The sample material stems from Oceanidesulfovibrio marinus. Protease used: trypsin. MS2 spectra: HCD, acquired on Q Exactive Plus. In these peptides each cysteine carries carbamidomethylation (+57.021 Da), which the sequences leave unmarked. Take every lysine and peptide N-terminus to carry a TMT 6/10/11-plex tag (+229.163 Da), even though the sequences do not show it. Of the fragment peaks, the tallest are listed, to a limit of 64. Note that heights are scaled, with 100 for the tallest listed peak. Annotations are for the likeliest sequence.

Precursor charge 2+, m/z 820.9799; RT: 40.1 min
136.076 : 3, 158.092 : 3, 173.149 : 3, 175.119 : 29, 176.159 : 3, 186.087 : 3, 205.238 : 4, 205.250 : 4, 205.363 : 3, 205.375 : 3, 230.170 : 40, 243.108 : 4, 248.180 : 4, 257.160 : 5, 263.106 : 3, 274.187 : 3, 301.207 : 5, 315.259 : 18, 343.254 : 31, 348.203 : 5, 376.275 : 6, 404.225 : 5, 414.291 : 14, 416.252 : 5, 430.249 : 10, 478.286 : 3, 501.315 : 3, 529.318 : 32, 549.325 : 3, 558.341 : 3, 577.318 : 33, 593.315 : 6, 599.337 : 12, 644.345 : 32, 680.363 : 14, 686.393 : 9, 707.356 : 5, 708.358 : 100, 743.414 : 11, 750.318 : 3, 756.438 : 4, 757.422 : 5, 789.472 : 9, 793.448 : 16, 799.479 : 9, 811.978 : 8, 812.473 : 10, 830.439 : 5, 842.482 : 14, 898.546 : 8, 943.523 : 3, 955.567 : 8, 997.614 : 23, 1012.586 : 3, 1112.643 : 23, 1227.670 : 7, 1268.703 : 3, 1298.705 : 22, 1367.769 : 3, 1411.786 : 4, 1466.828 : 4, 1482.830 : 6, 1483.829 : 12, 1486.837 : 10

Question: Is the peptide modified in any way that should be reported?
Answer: Negative.

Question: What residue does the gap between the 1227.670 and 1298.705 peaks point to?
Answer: The gap comes to 71.035. The residue that fits is alanine (A), residue mass 71.037.

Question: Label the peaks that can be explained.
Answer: 158.092 is y1-NH3, 175.119 is y1, 186.087 is int(GQ), 230.170 is cleaved tag, 243.108 is int(GQG), 257.160 is y2-NH3, 274.187 is y2, 315.259 is a1, 343.254 is b1, 414.291 is b2, 501.315 is y5, 529.318 is b3, 644.345 is b4, 686.393 is y7, 743.414 is b5, 799.479 is y8, 811.978 is precursor-H2O²⁺, 812.473 is precursor-NH3²⁺, 842.482 is b6, 898.546 is y9, 955.567 is b7, 997.614 is y10, 1012.586 is b8, 1112.643 is y11, 1227.670 is y12, 1268.703 is b11, 1298.705 is y13, 1367.769 is b12, 1466.828 is b13

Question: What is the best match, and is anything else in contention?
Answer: IADDVVLGQGAVVR - 0.99